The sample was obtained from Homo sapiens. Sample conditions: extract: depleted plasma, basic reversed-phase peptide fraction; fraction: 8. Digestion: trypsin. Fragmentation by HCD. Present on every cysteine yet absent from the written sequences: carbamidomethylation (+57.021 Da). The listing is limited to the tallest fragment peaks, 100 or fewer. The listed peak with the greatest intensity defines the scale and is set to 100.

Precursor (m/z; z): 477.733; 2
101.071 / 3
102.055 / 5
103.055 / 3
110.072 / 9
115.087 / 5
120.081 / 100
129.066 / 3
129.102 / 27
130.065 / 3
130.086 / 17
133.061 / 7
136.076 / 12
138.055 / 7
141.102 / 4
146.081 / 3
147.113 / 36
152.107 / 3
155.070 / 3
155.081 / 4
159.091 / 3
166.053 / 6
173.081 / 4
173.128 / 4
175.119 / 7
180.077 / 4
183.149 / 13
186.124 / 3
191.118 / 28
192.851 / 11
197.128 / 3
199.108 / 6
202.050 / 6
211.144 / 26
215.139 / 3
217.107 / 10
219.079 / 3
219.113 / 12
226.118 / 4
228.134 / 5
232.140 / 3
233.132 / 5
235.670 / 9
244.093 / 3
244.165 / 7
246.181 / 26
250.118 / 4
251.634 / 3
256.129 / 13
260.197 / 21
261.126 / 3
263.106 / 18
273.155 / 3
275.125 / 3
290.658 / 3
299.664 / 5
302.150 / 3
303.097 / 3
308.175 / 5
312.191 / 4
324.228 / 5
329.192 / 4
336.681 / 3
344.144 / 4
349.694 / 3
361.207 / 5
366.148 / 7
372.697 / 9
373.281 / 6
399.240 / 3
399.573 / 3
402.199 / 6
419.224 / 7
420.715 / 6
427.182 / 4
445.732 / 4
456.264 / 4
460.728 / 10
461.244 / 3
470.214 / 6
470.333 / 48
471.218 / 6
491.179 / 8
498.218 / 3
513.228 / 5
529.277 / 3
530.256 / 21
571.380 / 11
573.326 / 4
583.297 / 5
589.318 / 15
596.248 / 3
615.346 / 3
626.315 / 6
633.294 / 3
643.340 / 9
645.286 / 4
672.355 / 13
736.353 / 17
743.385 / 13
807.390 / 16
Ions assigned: 120.08 -> imm. F; 129.10 -> y1-H2O; 130.09 -> y1-NH3; 147.11 -> y1; 191.12 -> a2; 219.11 -> b2; 246.18 -> y2; 302.15 -> b3-CH4SO; 344.14 -> internal LDD; 361.21 -> y3; 366.15 -> b3; 445.73 -> p-CH4SO(2+); 491.18 -> internal M[+15.9949]LDD; 530.26 -> b5-CH4SO; 589.32 -> y5; 645.29 -> b6-CH4SO; 672.36 -> y6-CH4SO; 736.35 -> y6; 807.39 -> y7
First choice: FAM[+15.9949]LDDVK
ID confidence: firm
PTMs: oxidation on M3
Theoretical neutral mass: 953.4528 Da
Cleavages seen: 6 of 7
Taxon: Homo sapiens
Measured neutral mass: 953.451 Da
Residues whose order the peaks leave open: L4-D5